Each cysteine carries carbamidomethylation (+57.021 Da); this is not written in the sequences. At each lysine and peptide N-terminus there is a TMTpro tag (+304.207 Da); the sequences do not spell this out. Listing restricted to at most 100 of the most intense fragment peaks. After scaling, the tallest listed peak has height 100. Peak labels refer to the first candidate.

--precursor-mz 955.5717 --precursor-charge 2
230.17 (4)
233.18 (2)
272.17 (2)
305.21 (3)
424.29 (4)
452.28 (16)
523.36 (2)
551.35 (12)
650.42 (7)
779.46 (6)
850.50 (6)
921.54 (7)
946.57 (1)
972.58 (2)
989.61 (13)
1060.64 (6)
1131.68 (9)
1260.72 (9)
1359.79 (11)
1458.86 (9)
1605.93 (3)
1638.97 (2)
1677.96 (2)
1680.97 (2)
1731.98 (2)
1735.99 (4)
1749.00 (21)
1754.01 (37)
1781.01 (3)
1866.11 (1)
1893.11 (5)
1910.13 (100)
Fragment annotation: y2 272.17, y6 989.61, y7 1060.64, y8 1131.68, y9 1260.72, y10 1359.79, y11 1458.86, b1 452.28, b2 551.35, b3 650.42, b4 779.46, b5 850.50, b6 921.54, b10 1638.97, y6-NH3 972.58, a1 424.29, a2 523.36, parent-H2O 2+ 946.57, parent 1910.13, cleaved tag 305.21
Plausible peptides: {"FVVEAAPTSKPR": "99%"}
Modifications: only the fixed ones; Molecular formula: C75[13C]14H146N18[15N]4O23; Calculated monoisotopic mass: 1909.1282 Da; Precursor mass error: +0.3 ppm; Explained intensity: 73%; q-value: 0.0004; Neutral mass: 1909.129 Da; Stretches of unproven order: P7-K10, P11-R12

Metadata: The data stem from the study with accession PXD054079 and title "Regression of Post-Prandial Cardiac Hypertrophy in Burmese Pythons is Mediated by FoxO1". The sample under study is from Python bivittatus. Experimental condition: material: heart ventricle tissue; mixed: pooled feeding timepoints (TMT multiplex). Peptides were produced with trypsin as the protease. Recorded on Q Exactive HF-X. Peaks come from MaxQuant's processed lists, in which most multiply charged fragments are given as 1+.